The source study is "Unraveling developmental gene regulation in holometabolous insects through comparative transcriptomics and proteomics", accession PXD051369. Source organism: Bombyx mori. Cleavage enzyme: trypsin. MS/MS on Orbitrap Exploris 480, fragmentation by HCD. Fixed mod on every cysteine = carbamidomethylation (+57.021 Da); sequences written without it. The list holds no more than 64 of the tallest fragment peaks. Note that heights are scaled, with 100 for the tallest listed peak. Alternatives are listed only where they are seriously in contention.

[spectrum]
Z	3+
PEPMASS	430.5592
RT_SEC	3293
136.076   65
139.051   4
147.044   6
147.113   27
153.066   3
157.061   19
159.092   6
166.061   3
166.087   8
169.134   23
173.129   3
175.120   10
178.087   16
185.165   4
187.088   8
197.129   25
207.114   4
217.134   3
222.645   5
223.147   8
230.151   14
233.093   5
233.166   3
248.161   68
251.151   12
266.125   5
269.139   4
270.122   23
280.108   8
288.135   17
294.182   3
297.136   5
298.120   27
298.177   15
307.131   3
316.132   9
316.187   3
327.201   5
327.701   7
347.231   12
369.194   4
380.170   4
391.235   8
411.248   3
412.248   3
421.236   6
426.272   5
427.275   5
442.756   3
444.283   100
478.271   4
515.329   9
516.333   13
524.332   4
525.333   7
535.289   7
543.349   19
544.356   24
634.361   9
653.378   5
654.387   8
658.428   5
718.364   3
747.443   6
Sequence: YNGAHIVGSPFK (confident, 99%)
Formula: C60H88N16O16
Calculated monoisotopic mass: 1288.6564 Da
Neutral mass: 1288.656 Da
Peak assignments: {"Imm-Y": 136.08, "y1": 147.11, "y2": 294.18, "b7-H2O++": 369.19, "y3": 391.24, "y8++": 442.76, "y4": 478.27, "y5": 535.29, "y6": 634.36, "y7": 747.44}